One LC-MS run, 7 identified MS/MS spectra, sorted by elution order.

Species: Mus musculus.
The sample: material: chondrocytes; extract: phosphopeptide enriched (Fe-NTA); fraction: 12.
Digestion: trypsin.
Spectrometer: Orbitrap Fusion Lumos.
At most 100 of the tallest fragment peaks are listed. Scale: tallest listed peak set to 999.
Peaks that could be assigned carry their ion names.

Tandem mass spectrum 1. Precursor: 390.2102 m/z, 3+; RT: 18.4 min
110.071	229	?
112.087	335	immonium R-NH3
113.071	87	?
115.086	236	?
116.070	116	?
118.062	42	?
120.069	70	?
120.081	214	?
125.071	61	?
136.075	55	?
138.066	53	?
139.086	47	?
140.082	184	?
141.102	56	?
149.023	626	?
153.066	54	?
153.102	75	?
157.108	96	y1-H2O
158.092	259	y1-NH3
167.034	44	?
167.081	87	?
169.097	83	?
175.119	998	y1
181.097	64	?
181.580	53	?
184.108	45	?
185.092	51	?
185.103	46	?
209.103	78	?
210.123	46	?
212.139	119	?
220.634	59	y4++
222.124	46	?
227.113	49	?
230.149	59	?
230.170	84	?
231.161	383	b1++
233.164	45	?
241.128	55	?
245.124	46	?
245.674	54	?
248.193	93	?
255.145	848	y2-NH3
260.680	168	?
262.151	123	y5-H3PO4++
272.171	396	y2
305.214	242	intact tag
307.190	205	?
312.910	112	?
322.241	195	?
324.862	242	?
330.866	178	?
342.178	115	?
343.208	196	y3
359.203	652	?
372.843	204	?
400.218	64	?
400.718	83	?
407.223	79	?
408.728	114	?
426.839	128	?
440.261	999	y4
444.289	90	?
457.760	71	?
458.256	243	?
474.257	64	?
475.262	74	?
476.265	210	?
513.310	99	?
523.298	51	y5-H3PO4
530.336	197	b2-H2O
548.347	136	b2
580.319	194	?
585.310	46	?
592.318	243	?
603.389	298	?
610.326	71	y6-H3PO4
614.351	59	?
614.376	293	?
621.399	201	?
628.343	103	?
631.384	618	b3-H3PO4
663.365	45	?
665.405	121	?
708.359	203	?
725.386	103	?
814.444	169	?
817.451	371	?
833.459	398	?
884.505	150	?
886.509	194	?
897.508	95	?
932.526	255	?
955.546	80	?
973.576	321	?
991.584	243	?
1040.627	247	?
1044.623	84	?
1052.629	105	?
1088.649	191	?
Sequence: [TMTpro]-RST[Phospho]PAPR, fairly high
Molecular formula: C40[13C]7H83N14[15N]2O16P | Share of listed intensity explained: 34% | Protein match: E3 ubiquitin-protein ligase UBR5 (Ubr5, Q80TP3) | Species: Mus musculus

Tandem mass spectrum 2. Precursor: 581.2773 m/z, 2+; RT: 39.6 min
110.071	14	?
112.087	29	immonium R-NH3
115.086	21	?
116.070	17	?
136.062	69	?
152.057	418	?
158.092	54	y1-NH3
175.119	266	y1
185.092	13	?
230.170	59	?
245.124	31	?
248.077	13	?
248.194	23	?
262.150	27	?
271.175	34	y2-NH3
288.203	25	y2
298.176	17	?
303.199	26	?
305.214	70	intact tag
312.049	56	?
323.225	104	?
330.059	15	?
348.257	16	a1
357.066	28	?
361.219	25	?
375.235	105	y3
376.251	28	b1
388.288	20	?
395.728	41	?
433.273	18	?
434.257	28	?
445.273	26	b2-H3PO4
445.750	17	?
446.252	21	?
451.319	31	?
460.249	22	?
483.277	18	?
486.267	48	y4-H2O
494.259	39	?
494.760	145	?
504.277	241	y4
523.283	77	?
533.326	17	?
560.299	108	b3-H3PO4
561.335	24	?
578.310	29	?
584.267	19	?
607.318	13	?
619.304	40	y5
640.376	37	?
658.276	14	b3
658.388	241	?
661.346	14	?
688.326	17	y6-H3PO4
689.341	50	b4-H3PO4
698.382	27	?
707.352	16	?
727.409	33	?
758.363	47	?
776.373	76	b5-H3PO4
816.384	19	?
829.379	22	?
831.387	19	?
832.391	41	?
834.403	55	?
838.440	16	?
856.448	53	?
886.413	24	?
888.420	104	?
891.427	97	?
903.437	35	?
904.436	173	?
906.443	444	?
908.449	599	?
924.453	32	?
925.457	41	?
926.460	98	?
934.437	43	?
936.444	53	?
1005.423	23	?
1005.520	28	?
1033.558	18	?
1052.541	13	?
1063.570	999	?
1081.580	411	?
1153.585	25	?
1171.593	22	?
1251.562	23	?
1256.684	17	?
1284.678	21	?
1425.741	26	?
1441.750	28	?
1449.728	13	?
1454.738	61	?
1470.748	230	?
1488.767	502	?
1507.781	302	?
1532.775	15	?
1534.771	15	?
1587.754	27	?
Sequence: [TMTpro]-AS[Phospho]DESLR, fairly high
Molecular formula: C38[13C]7H78N11[15N]2O20P | Share of listed intensity explained: 16% | Protein match: Sodium-dependent phosphate transporter 2 (Slc20a2, Q80UP8) | Species: Mus musculus

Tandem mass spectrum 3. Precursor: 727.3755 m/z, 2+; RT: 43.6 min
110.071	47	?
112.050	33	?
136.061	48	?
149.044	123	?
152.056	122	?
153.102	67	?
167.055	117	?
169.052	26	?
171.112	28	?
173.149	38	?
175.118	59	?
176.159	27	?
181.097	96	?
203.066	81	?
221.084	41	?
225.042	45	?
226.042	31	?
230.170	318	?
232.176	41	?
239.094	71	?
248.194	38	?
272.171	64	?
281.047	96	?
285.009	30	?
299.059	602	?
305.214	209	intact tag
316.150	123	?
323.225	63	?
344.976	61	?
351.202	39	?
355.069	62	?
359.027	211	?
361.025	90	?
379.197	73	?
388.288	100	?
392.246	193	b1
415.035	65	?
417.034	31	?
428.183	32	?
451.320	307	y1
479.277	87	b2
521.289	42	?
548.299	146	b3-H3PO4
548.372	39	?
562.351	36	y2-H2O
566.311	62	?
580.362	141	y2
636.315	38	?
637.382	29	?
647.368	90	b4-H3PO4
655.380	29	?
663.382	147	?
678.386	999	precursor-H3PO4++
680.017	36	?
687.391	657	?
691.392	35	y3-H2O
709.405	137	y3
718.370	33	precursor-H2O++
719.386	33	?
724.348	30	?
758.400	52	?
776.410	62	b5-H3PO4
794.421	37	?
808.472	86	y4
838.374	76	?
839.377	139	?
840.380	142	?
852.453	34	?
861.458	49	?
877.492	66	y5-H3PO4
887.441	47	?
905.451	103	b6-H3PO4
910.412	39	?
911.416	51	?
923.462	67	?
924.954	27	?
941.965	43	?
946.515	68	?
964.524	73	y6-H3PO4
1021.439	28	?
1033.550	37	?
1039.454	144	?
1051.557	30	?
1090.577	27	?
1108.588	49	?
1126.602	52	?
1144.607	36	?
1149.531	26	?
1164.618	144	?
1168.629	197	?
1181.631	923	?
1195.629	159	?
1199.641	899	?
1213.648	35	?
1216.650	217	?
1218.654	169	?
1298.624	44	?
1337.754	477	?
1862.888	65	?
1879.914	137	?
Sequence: [TMTpro]-SSS[Phospho]VEEK[TMTpro], high
Molecular formula: C46[13C]14H103N10[15N]4O24P | Share of listed intensity explained: 23%

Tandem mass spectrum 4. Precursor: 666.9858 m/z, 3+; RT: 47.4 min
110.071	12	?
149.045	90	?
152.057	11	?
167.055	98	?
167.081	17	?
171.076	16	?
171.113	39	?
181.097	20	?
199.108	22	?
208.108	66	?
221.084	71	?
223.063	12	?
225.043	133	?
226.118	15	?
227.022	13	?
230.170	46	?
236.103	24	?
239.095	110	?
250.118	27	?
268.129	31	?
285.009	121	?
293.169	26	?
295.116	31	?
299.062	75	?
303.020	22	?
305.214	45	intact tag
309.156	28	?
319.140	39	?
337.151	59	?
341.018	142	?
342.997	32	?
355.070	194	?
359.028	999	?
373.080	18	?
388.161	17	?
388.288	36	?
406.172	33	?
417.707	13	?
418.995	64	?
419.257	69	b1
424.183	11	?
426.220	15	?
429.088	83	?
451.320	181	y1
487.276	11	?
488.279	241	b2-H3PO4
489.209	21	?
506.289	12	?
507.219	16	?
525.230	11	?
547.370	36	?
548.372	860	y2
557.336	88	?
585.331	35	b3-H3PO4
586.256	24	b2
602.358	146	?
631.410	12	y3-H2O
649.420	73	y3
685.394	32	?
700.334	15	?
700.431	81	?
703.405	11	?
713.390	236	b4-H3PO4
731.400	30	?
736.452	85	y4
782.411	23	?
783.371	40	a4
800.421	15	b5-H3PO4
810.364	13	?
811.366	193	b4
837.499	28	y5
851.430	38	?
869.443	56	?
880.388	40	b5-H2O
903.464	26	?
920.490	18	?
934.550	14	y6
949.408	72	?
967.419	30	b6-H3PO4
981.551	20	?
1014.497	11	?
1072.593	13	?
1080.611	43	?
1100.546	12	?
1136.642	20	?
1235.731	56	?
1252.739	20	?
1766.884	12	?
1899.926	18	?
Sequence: [TMTpro]-NS[Phospho]PQSS[Phospho]PTSTPK[TMTpro], fairly high
Molecular formula: C66[13C]14H135N17[15N]4O33P2 | Share of listed intensity explained: 36% | Protein match: Influenza virus NS1A-binding protein homolog (Ivns1abp, Q920Q8) | Species: Mus musculus

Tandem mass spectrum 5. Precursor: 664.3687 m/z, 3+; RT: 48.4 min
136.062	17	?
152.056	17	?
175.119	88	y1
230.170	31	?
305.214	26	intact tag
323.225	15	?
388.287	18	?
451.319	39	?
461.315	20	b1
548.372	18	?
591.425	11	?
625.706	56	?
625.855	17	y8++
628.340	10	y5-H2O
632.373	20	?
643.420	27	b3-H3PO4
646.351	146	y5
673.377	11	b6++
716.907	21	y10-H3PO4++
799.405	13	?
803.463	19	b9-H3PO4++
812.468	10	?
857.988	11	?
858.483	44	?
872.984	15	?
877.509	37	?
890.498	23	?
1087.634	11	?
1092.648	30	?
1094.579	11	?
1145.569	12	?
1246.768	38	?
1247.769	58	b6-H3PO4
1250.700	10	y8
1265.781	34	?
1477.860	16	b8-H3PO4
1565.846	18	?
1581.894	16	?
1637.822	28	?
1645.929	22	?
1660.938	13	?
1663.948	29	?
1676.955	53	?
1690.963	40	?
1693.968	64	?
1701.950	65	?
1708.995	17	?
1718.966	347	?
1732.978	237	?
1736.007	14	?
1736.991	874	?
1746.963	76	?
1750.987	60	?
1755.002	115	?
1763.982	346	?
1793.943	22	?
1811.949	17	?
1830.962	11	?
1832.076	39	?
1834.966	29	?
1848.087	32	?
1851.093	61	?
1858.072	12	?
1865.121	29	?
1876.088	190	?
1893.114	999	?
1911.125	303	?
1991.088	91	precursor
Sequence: [TMTpro]-RLS[Phospho]GK[TMTpro]DTEQIR, fairly high
Molecular formula: C69[13C]14H146N21[15N]4O28P | Share of listed intensity explained: 11% | Protein match: Suppressor of fused homolog (Sufu, Q9Z0P7) | Species: Mus musculus

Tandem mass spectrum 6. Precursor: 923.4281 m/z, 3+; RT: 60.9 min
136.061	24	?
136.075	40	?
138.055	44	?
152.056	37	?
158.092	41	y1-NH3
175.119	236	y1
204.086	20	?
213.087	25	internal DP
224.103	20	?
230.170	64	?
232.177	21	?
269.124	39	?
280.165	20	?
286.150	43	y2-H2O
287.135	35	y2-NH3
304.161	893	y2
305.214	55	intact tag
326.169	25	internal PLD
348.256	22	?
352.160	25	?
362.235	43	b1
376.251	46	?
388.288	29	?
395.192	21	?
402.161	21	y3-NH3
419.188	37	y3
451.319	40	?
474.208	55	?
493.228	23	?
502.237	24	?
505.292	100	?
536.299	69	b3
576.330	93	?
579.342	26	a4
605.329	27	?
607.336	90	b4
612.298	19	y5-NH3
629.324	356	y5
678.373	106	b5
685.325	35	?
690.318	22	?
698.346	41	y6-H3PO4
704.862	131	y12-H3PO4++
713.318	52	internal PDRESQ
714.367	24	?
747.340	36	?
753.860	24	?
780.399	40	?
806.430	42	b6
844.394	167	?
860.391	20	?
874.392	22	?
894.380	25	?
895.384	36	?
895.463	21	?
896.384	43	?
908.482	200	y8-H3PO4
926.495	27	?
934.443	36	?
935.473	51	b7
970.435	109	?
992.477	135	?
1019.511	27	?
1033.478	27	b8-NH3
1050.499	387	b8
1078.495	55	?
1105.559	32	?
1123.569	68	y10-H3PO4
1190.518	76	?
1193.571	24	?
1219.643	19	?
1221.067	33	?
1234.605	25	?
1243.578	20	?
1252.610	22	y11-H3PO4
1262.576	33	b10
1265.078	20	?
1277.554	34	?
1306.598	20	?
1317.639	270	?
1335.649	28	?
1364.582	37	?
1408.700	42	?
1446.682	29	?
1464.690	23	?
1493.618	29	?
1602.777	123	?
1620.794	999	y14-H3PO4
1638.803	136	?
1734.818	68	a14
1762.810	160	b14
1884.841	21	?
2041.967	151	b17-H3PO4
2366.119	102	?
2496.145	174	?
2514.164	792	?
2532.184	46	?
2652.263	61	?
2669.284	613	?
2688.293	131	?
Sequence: [TMTpro]-GSSAAQEDPDRESQPLS[Phospho]PLDER, high
Molecular formula: C104[13C]7H180N31[15N]2O47P | Share of listed intensity explained: 49% | Protein match: MAGE-like protein 2 (Magel2, Q9QZ04) | Species: Mus musculus

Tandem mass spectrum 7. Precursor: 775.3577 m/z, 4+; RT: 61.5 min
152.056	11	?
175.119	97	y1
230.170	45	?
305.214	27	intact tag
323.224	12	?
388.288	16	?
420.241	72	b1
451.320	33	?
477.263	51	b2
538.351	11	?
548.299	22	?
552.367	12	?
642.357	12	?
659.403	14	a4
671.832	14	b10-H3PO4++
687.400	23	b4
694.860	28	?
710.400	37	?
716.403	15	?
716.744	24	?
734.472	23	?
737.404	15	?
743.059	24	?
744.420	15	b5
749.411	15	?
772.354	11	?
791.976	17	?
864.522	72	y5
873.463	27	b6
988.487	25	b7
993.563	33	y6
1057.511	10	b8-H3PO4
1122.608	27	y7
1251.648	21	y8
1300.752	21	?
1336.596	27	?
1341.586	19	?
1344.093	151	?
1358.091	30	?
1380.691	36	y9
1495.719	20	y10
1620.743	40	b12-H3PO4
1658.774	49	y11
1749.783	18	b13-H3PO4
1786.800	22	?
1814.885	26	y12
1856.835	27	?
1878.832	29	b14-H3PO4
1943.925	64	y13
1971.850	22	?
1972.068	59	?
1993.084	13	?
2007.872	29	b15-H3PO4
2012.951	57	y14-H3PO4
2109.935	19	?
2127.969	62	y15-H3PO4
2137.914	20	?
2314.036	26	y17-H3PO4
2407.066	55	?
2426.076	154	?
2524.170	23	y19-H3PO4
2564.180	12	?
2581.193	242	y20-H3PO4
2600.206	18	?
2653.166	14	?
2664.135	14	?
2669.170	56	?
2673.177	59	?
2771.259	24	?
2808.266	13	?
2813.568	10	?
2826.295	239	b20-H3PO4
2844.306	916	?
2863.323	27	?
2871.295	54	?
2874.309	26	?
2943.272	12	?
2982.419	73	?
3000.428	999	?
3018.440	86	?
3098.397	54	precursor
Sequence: [TMTpro]-DGPLGEDS[Phospho]ERYDEEEEAAK[TMTpro]DR, high
Molecular formula: C113[13C]14H199N30[15N]4O53P | Share of listed intensity explained: 31% | Protein match: Glycogen [starch] synthase, muscle (Gys1, Q9Z1E4) | Species: Mus musculus